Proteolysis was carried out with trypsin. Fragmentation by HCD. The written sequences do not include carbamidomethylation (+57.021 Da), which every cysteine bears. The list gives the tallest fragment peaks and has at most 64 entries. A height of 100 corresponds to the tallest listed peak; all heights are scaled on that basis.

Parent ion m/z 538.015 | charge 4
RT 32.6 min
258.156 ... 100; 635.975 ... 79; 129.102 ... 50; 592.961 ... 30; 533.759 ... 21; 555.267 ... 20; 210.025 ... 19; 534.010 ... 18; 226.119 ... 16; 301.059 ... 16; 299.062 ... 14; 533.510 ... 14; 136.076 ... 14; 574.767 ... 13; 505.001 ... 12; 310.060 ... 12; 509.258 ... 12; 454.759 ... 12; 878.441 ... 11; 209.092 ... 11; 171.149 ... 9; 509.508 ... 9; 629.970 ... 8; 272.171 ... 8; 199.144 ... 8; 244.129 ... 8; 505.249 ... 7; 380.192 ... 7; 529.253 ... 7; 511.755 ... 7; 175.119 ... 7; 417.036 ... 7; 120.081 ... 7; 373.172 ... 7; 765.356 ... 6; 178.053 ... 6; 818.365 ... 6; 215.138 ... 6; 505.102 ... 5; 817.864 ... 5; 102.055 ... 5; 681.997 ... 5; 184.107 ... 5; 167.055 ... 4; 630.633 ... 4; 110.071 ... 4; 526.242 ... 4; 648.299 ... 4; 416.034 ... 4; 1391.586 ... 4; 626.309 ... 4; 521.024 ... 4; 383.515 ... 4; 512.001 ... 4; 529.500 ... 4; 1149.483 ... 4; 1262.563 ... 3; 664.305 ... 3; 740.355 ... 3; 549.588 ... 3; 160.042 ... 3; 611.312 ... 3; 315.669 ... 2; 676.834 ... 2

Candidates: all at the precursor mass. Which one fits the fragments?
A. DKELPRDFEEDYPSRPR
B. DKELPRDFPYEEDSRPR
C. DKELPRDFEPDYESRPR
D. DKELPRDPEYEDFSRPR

Option B: DKELPRDFPYEEDSRPR. The number of matched b and y ions is 12 for A, 15 for B, 12 for C and 10 for D.

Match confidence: confident
Labelled peaks: 102.055 -> imm(E) | 120.081 -> imm(F) | 136.076 -> imm(Y) | 175.119 -> y1 | 226.119 -> b2-H2O | 244.129 -> b2 | 258.156 -> y4++ | 272.171 -> y2 | 315.669 -> y5++ | 373.172 -> b3 | 380.192 -> y6++ | 383.515 -> y9+++ | 509.258 -> y16++++ | 509.508 -> y16++++ iso1 | 526.242 -> y8++ | 533.510 -> precursor-H2O++++ | 533.759 -> precursor-NH3++++ | 534.010 -> precursor-NH3++++ iso1 | 555.267 -> y13+++ | 574.767 -> y9++ | 592.961 -> y14+++ | 635.975 -> y15+++ | 648.299 -> y10++ | 817.864 -> b13++ | 818.365 -> b13++ iso1